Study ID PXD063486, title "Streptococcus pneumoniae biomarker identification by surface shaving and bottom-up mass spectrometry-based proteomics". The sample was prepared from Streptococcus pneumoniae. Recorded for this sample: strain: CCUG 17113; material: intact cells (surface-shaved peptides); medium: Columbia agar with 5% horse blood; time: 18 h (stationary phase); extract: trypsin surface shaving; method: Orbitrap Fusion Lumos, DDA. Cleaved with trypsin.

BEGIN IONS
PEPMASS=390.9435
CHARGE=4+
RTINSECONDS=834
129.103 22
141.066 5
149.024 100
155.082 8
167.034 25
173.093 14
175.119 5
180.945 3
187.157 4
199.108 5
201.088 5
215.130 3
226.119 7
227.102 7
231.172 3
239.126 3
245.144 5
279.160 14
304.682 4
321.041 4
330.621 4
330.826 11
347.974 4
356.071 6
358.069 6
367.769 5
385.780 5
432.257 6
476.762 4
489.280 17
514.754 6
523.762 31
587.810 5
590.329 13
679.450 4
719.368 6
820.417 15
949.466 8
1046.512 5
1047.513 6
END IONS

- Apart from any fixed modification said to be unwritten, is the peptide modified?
  Nope.

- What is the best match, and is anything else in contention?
  AEADKPETETGKER (99%)

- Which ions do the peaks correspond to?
  175.119 y1 +R; 432.257 y3 +KE; 489.280 y4 +G; 245.144 y4^2+; 590.329 y5 +T; 719.368 y6 +E; 820.417 y7 +T; 949.466 y8 +E; 1046.512 y9 +P; 523.762 y9^2+; 587.810 y10^2+ +K; 201.088 b2 +AE; 514.754 y9-H2O^2+; 173.093 a2; 1047.513 y9 13C

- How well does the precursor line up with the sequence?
  m/z (calc) = 390.9430; error = +1.4 ppm.

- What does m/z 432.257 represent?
  Peak m/z 432.257 -> y3: the last 3 residues (KER), charge 1+.